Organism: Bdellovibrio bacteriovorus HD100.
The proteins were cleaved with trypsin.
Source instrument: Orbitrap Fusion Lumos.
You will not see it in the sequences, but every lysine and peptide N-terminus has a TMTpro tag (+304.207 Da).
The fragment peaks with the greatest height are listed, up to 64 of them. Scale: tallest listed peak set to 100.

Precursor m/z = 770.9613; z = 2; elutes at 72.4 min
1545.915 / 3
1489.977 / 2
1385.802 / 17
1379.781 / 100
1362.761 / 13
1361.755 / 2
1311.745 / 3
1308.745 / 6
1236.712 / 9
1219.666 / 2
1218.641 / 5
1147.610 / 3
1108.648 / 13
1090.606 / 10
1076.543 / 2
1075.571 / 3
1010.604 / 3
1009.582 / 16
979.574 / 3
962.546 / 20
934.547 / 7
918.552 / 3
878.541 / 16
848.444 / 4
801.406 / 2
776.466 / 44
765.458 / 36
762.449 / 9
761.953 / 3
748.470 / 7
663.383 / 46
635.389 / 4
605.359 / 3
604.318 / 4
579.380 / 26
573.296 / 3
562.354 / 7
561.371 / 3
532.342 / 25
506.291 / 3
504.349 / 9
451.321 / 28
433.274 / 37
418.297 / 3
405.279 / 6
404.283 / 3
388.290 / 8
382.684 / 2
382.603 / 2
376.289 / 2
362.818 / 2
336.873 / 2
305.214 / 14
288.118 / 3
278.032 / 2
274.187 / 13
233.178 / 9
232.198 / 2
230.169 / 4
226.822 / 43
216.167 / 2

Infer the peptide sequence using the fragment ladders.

Charge 2+ and m/z 770.9613 put the neutral mass of the precursor at 1539.908 Da.

y series, C-terminal end first, starting from the mass of water plus a proton (19.018):
y1 451.321: +432.303 = K(+304.21)
y2 579.380: +128.059 = Q
y3 765.458: +186.078 = W
y4 878.541: +113.083 = L/I
y5 1009.582: +131.041 = M
y6 1108.648: +99.066 = V
From: last y ion; to: whole peptide (MH+); difference: 432.27 = Q with the terminal +304.21

b series, reading in from the N-terminus, initial value a proton (1.007):
b1 433.274: +432.267 = Q with the terminal +304.21
b2 532.342: +99.068 = V
b3 663.383: +131.041 = M
b4 776.466: +113.083 = L/I
b5 962.546: +186.080 = W
b6 1090.606: +128.060 = Q
From the end of the b ladder to the whole peptide (MH+, less water): 432.30 = K(+304.21)

Matched to QVMLWQK, 1539.909 Da calc. The mass differences alone cannot distinguish L from I.

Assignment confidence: very high, 99%
Annotation: 451.321 is y1+; 579.380 is y2+; 765.458 is y3+; 878.541 is y4+; 1009.582 is y5+; 1108.648 is y6+; 433.274 is b1+; 532.342 is b2+; 663.383 is b3+; 776.466 is b4+; 962.546 is b5+; 1090.606 is b6+; 561.371 is y2-H2O+; 562.354 is y2-NH3+; 405.279 is a1+; 504.349 is a2+; 635.389 is a3+; 748.470 is a4+; 934.547 is a5+; 761.953 is parent-H2O++; 762.449 is parent-NH3++; 305.214 is intact tag